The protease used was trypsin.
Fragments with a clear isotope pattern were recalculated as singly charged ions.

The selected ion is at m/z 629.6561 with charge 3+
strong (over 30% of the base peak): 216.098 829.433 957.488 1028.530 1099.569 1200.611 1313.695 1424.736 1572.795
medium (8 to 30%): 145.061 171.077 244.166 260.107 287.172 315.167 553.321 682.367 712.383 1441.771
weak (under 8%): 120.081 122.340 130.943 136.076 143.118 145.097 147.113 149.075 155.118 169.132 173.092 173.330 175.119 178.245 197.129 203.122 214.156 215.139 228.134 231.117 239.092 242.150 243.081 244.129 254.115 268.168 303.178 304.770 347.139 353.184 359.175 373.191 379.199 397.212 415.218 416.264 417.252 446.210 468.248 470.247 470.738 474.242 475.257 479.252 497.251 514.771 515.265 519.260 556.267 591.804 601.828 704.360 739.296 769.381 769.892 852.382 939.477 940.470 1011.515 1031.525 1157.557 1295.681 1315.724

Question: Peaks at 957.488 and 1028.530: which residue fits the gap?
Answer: That is a gap of 71.042, so it matches alanine (A) (residue mass 71.037).

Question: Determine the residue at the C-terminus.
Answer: It is arginine (R).

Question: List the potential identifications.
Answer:
1. SGAVMQLTAAQFEHLQR, 99%

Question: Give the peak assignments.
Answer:
120.081 Imm-F
145.061 b2
145.097 internal-TA-CO
173.092 internal-TA
175.119 y1
197.129 internal-LT-H2O
203.122 internal-VM-CO
214.156 internal-QL-CO
215.139 internal-LT
216.098 b3
228.134 internal-GAV
231.117 internal-VM
242.150 internal-QL
244.129 internal-TAA
260.107 internal-MQ
287.172 a4
303.178 y2
315.167 b4
359.175 internal-VMQ
373.191 internal-MQL
415.218 y6++
416.264 y3
446.210 b5
470.247 y7-H2O++
470.738 y7-NH3++
474.242 internal-MQLT
479.252 y7++
514.771 y8++
553.321 y4
591.804 y10-H2O++
682.367 y5
712.383 y12-H2O++
829.433 y6
939.477 y7-H2O
940.470 y7-NH3
957.488 y7
1011.515 y8-NH3
1028.530 y8
1099.569 y9
1200.611 y10
1295.681 y11-H2O
1313.695 y11
1424.736 y12-NH3
1441.771 y12
1572.795 y13

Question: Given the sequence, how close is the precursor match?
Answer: The m/z calculates to 629.6562, so the error is -0.2 ppm.

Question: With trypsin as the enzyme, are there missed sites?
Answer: No missed sites.

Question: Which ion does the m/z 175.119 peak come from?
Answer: The ion observed at m/z 175.119 is y1. It represents the last residue (R), charge 1+.

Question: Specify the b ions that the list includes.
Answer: b2, b3, b4 and b5.